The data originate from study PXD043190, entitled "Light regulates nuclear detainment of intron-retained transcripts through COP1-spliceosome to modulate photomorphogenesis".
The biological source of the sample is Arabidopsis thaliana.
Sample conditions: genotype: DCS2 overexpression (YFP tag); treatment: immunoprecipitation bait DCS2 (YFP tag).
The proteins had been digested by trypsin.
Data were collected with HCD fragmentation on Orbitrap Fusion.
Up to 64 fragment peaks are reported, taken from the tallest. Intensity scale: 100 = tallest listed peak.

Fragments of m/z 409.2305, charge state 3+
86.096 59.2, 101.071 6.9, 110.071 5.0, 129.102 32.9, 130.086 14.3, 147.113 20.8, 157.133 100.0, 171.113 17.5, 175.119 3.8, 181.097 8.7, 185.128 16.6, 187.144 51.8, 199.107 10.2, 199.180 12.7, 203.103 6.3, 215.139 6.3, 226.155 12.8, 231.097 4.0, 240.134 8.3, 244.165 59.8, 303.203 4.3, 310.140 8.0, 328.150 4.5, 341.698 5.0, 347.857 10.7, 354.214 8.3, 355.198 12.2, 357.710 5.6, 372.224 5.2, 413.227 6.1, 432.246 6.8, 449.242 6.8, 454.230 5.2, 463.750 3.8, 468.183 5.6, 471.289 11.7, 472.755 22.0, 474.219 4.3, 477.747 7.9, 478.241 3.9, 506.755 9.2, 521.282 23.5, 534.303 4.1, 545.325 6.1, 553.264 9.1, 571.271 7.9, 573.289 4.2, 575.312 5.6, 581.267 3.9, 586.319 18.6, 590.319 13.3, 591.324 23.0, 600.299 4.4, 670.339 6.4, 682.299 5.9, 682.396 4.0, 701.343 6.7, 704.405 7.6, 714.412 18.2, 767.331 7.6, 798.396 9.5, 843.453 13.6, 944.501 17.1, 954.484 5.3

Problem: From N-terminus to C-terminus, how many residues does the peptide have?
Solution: 11 residues long.

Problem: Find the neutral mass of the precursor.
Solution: Neutral mass: 1224.670 Da; formula: (m/z − 1.00728) × 3.

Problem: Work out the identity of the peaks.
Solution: 86.10 = imm(L/I); 101.07 = imm(Q); 129.10 = y1-H2O; 130.09 = y1-NH3; 147.11 = y1; 157.13 = a2; 171.11 = PT-CO internal; 181.10 = PT-H2O internal; 185.13 = b2; 199.11 = PT internal; 203.10 = TE-CO internal; 226.16 = y2-H2O; 231.10 = TE internal; 244.17 = y2; 310.14 = PTE-H2O internal; 328.15 = PTE internal; 347.86 = y9+++; 354.21 = y3-H2O; 355.20 = y3-NH3; 357.71 = y6++; 372.22 = y3; 413.23 = y7-H2O++; 463.75 = y8-H2O++; 471.29 = y4; 472.76 = y8++; 474.22 = TEKD internal; 521.28 = y9++; 571.27 = PTEKD internal; 586.32 = y5; 670.34 = PTEKDV internal; 714.41 = y6; 843.45 = y7; 944.50 = y8

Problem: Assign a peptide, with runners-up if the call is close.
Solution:
- ALPTEKDVQPK	0.99